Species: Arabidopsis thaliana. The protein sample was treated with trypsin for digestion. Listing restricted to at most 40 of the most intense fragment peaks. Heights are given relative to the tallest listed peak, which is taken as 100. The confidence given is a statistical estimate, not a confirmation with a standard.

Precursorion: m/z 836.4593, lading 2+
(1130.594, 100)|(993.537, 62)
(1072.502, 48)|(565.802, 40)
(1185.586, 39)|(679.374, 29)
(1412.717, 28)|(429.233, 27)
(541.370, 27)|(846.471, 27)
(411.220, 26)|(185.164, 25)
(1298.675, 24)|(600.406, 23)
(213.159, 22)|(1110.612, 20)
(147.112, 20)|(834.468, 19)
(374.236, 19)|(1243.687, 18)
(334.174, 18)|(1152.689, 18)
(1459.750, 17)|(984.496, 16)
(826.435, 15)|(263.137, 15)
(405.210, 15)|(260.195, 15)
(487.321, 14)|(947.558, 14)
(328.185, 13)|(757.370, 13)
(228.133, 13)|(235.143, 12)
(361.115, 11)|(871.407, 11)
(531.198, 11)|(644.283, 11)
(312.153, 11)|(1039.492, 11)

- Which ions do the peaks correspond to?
  y1 147.112; a2 185.164; b2 213.159; internal LN 228.133; y2 260.195; b3 328.185; y3 374.236; b4-H2O 411.220; b4 429.233; y4 487.321; internal HFMD 531.198; y9^2+ 565.802; y5 600.406; b6 679.374; b7 826.435; y7 846.471; y8 993.537; b9 1072.502; y9 1130.594; b10 1185.586; y10 1243.687; b11 1298.675; b12 1412.717; y12 1459.750

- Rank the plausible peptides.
  LVDTIHFMDILNLK
Assignment confidence: 99%
Another precursor seems to contribute: MNDAEYLSMISAVVK/2 at m/z 835.91, with b3 361.115; y8 834.468; y9 947.558; y10 1110.612